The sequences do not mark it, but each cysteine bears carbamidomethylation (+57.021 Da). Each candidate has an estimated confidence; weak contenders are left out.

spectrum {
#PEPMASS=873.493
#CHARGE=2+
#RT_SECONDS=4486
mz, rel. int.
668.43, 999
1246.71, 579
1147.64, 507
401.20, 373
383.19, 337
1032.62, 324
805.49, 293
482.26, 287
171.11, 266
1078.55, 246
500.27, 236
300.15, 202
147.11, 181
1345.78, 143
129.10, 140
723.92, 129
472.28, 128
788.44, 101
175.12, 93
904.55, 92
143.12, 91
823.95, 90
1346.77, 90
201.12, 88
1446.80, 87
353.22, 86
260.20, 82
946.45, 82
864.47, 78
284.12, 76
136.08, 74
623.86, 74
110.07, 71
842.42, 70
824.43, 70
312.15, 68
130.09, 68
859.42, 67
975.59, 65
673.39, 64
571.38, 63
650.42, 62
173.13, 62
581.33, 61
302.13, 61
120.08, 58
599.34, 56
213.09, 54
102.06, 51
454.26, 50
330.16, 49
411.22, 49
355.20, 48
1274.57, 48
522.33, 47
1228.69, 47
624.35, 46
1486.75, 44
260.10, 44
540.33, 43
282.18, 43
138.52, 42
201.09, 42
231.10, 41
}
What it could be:
- VAETVVDGAVHPPTLLK 99%
Mods: none
Formula: C79H132N20O24
Explained intensity: 85%
Bond coverage: 14 of 16
Order not fixed by the main ion series: P13-L15
Peaks accounted for:
| m/z | ion |
|---|---|
| 102.06 | Imm-E |
| 110.07 | Imm-H |
| 129.10 | y1-H2O |
| 130.09 | y1-NH3 |
| 143.12 | a2 |
| 147.11 | y1 |
| 171.11 | b2 |
| 173.13 | int. TV-CO |
| 201.09 | int. AE |
| 201.12 | int. TV |
| 213.09 | int. ET-H2O |
| 231.10 | int. ET |
| 260.20 | y2 |
| 284.12 | int. AET-H2O |
| 300.15 | b3 |
| 302.13 | int. AET |
| 312.15 | int. ETV-H2O |
| 330.16 | int. ETV |
| 383.19 | b4-H2O |
| 401.20 | b4 |
| 472.28 | a5 |
| 482.26 | b5-H2O |
| 500.27 | b5 |
| 522.33 | int. PPTLL |
| 571.38 | y5 |
| 581.33 | b6-H2O |
| 599.34 | b6 |
| 623.86 | y12(2+) |
| 650.42 | y6-H2O |
| 668.43 | y6 |
| 673.39 | y13(2+) |
| 723.92 | y14(2+) |
| 788.44 | y15(2+) |
| 805.49 | y7 |
| 823.95 | y16(2+) |
| 842.42 | b9 |
| 904.55 | y8 |
| 975.59 | y9 |
| 1032.62 | y10 |
| 1078.55 | b11 |
| 1147.64 | y11 |
| 1246.71 | y12 |
| 1345.78 | y13 |

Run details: The specimen is from Marchantia polymorpha. Experimental condition: run type: fraction series; material: thallus with rhizoids; pooled conditions: Tak-1, Tak-2, Mpfer-1, Mpmri-1; extract: strong cation exchange fractionation; fraction: SCX fraction 7. Proteolysis was carried out with trypsin. The instrument in this experiment was Q Exactive Plus; ions were fragmented by HCD.